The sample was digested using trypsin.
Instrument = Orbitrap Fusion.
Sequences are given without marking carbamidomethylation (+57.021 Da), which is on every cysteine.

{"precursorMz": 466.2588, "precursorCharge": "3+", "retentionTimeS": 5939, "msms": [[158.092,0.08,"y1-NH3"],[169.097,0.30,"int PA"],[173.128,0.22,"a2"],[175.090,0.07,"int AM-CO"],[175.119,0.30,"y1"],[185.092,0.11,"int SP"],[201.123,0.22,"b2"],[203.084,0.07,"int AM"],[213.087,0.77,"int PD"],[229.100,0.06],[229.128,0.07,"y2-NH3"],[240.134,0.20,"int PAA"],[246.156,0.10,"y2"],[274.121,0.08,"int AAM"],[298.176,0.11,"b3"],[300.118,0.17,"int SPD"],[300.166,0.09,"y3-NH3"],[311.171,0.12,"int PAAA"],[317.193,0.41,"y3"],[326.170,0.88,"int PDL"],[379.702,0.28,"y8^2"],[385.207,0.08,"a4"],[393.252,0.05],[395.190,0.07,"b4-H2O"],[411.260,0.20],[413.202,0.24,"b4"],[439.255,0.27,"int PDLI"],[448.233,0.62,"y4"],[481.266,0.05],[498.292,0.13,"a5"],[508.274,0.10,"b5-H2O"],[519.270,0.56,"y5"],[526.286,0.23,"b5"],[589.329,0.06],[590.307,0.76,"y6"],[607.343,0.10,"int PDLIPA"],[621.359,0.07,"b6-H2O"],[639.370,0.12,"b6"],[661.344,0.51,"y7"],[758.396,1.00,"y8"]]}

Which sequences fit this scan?
  LSPDLIPAAAMAAR, probability 99%